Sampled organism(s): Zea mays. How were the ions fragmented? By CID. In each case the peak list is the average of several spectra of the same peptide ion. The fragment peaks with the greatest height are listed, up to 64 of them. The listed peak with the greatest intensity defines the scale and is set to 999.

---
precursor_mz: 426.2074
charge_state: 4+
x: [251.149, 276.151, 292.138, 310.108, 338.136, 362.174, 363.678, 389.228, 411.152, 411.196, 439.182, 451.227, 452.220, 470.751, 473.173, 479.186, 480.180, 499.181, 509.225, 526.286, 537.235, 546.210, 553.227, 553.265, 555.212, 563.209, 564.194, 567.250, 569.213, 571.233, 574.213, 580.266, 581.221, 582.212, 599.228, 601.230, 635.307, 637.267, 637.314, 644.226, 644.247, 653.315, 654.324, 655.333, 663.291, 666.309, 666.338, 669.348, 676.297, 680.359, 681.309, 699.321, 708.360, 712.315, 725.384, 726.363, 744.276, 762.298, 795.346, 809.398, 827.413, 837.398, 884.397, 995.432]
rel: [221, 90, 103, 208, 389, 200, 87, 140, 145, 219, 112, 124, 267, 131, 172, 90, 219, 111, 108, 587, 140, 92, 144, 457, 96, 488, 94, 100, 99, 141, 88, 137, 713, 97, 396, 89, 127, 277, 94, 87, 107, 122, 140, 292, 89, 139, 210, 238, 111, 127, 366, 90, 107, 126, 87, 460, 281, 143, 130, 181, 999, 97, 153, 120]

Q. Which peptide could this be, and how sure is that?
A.
- YGDHTSTITAEHIEK (almost certain)

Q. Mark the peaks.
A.
- y2, 276.15
- GDH internal, 310.11
- AEH internal, 338.14
- y6 2+, 363.68
- y3, 389.23
- GDHT internal, 411.15
- TAEH internal, 439.18
- AEHI internal, 451.23
- y8 2+, 470.75
- b4, 473.17
- EHIE internal, 509.23
- y4, 526.29
- b5, 574.21
- y5-H2O, 637.31
- y5, 655.33
- y6-H2O, 708.36
- y6, 726.36
- b7-H2O, 744.28
- b7, 762.30
- y7-H2O, 809.40
- y7, 827.41

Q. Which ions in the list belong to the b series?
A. b4, b5 and b7.